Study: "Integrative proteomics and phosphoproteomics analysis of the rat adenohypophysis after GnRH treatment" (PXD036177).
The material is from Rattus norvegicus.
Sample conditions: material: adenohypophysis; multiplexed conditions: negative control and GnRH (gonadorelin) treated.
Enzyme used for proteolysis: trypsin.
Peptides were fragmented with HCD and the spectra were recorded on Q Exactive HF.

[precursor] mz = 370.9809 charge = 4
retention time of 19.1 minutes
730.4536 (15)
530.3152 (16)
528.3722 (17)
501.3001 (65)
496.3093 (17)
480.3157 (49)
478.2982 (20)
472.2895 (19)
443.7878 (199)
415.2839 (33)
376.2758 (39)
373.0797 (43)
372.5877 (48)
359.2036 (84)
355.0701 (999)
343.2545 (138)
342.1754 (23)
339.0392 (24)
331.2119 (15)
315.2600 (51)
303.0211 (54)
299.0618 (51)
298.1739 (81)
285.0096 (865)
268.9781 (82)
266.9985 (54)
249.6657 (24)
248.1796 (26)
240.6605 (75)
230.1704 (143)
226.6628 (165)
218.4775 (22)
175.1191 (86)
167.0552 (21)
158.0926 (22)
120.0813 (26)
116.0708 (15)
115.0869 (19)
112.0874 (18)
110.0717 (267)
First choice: (tmt)-LHN(deam)GK(tmt)LPSR 99%
Formula: C60[13C]8H115N17[15N]2O17 | Calculated mass: 1479.8927 Da | Precursor mass error: +1.2 ppm | Bonds covered: 6 of 8 | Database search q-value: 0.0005 | Protein: Heparan sulfate proteoglycan 2 (Hspg2, F1LTJ5) | Protein's organism: Rattus norvegicus | Precursor neutral mass: 1479.894 Da | Residues whose order the peaks leave open: G4-K5, P7-S8
Peaks accounted for: [(110.0717, "immonium H"), (112.0874, "immonium R-NH3"), (158.0926, "y1-NH3"), (175.1191, "y1"), (230.1704, "tag ion"), (240.6605, "b2++"), (298.1739, "b3++"), (315.2600, "a1"), (342.1754, "y3-NH3"), (343.2545, "b1"), (359.2036, "y3"), (443.7878, "y6++"), (472.2895, "y4"), (480.3157, "b2"), (496.3093, "b5-H2O++"), (501.3001, "y7++"), (528.3722, "internal GK(tmt)L"), (530.3152, "internal N(deam)GK(tmt)")]